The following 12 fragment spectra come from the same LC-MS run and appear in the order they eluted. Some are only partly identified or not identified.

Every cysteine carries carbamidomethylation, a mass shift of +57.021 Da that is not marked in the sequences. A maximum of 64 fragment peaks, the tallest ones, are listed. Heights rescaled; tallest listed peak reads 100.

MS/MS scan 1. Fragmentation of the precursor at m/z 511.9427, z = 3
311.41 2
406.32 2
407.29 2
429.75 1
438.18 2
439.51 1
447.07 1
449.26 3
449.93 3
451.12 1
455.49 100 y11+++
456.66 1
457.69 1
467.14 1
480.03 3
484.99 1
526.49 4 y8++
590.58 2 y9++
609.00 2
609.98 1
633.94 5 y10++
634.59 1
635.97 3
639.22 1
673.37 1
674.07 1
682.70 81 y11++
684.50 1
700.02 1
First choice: GIPSKHRDRPIEE (very likely, 90%)
Mods: none
Mass error: +0.2 ppm
Organism: Schizosaccharomyces pombe

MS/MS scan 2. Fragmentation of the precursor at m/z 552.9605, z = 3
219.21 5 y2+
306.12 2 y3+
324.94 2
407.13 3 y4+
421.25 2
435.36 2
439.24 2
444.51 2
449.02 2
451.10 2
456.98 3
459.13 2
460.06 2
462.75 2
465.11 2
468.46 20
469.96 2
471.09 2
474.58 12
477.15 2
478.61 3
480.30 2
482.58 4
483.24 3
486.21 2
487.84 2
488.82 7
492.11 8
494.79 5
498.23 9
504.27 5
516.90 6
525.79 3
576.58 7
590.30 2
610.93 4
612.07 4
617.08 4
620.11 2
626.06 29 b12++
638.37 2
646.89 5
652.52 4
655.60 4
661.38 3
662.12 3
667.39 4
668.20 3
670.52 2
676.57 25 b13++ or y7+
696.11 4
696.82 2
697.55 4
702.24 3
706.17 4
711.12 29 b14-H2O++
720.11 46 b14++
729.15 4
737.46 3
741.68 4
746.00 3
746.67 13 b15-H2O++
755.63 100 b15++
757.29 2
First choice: ISHRSKQGSGIVTSAE (very likely, 90%)
Mods: none
Mass error: +0.3 ppm
Organism: Schizosaccharomyces pombe

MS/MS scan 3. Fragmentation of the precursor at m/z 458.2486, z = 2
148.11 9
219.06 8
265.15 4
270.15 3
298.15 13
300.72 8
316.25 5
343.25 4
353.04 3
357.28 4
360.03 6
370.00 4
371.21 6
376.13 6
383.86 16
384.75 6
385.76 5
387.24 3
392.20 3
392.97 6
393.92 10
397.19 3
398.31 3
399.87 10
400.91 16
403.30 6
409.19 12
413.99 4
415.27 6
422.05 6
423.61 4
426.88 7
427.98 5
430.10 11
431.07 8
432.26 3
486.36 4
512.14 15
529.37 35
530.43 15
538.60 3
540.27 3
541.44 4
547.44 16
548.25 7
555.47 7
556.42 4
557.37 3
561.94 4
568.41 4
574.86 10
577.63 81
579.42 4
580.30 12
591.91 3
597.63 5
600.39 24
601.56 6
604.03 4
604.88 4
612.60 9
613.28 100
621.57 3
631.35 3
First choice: unknown

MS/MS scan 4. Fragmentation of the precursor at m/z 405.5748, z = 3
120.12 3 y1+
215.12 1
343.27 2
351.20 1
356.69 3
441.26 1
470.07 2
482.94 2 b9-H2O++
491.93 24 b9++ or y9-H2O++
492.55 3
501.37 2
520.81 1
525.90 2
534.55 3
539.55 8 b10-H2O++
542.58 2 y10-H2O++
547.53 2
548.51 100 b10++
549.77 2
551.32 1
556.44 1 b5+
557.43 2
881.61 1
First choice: LTGRKEPTVIT (very likely, 95%)
Mods: none
Mass error: -0.4 ppm
Organism: Schizosaccharomyces pombe

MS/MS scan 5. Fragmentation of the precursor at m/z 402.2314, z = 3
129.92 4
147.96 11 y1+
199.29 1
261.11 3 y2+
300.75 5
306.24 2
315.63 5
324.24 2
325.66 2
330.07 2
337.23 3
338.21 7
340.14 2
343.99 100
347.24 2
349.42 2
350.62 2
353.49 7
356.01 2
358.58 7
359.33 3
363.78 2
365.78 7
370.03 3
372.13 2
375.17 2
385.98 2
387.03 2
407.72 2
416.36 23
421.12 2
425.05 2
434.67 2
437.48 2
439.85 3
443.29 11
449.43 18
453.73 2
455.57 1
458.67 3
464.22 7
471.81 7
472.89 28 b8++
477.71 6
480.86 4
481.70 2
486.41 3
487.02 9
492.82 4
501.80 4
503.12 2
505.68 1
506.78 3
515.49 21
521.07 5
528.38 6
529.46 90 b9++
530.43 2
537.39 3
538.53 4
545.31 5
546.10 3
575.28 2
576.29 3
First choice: RFAGRKDLLE (very likely, 90%)
Mods: none
Mass error: -0.0 ppm
Organism: Schizosaccharomyces pombe

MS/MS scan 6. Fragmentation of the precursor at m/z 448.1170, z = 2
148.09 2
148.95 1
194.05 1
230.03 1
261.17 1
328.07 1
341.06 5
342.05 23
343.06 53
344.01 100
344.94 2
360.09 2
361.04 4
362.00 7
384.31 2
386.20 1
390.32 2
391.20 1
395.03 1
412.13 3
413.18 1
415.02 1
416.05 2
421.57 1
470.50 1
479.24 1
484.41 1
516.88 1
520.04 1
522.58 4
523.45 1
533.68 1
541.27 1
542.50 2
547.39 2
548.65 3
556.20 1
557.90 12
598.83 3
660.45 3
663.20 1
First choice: unidentified

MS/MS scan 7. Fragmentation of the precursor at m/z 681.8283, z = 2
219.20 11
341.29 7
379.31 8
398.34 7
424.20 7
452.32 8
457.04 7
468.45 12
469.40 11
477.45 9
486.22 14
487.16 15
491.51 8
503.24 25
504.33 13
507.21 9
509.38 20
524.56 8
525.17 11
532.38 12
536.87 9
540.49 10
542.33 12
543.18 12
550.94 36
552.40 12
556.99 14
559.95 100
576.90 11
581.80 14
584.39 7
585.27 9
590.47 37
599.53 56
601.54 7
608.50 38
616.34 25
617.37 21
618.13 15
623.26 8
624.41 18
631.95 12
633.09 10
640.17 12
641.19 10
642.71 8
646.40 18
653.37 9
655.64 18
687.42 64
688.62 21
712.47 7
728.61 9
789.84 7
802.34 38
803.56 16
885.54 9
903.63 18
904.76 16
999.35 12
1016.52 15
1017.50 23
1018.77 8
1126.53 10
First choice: unidentified

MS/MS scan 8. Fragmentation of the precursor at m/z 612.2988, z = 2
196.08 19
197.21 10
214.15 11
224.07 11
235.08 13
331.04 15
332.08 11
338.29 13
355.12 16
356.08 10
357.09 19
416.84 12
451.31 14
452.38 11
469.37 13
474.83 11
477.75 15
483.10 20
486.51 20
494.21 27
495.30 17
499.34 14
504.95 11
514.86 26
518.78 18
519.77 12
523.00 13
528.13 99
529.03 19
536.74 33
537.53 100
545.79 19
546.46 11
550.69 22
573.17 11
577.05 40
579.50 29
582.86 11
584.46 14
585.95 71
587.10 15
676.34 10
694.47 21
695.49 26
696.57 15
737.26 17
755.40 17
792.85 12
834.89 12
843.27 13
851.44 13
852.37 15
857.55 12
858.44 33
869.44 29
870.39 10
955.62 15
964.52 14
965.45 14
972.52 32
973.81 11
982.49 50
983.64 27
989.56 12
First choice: unassigned

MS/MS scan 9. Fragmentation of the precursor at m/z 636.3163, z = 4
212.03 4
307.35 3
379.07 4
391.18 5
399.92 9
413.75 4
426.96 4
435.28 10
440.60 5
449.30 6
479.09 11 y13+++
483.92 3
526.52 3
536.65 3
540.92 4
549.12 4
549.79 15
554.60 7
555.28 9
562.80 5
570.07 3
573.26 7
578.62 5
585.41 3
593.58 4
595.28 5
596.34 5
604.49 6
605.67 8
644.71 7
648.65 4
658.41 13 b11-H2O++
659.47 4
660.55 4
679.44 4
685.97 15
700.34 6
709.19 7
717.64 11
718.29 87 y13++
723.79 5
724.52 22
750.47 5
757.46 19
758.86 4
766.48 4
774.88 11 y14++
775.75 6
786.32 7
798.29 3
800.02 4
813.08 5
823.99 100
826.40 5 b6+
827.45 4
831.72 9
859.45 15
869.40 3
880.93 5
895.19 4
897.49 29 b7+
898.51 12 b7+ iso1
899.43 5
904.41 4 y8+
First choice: RKYCFAAPNPQASFAGRWSAKE (very likely, 90%)
Mods: only the fixed ones
Mass error: +1.0 ppm
Organism: Schizosaccharomyces pombe

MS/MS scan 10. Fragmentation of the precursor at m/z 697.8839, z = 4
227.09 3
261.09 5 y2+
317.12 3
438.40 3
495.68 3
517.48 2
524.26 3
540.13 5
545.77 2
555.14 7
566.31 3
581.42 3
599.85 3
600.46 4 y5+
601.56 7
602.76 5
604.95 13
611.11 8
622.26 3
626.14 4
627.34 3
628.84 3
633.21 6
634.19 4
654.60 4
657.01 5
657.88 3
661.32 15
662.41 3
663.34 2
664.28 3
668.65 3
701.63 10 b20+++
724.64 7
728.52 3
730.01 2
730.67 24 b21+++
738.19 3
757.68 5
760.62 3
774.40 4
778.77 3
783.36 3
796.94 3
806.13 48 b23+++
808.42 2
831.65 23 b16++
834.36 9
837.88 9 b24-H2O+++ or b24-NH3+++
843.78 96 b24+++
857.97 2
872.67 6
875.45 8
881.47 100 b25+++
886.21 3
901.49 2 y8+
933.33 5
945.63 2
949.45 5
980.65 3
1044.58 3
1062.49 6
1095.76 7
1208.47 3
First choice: KAGIEKAGGKAVIYQFPETLSPEILE (very likely, 90%)
Mods: none
Mass error: +0.2 ppm
Organism: Schizosaccharomyces pombe

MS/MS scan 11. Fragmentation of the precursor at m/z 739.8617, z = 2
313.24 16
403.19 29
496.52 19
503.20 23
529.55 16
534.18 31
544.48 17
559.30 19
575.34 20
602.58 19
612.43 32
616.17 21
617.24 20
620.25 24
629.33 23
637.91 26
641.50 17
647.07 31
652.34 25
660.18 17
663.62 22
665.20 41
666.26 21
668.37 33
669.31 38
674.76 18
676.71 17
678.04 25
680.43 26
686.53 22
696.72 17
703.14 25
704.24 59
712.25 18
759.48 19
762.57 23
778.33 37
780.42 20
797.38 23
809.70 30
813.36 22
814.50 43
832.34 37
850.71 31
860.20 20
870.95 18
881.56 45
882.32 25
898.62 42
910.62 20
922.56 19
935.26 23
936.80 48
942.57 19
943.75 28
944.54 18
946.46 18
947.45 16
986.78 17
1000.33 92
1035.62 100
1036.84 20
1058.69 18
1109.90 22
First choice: none found

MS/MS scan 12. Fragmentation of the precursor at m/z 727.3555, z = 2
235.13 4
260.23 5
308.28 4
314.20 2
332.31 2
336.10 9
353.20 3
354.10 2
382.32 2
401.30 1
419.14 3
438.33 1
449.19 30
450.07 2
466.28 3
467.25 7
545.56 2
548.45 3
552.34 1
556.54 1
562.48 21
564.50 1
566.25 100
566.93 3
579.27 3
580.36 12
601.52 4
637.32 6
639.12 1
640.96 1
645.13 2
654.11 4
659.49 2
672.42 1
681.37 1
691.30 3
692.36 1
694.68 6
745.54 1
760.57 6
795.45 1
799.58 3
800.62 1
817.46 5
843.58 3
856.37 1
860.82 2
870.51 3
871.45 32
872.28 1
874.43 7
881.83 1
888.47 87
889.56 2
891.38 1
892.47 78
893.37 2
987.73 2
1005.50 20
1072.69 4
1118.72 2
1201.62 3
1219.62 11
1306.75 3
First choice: not identified

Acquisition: Sampled organism(s): Schizosaccharomyces pombe OY26. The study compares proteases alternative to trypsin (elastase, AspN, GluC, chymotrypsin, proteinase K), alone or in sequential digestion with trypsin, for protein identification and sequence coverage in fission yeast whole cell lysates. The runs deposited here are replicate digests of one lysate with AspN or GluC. The sample: strain: oy26; material: whole cell lysate; extract: in-gel digest with GluC. Proteolysis: Glu-C. Acquisition details: instrument LTQ Orbitrap Elite, fragmentation CID. Fragment masses are of low resolution, good to about 0.5 m/z.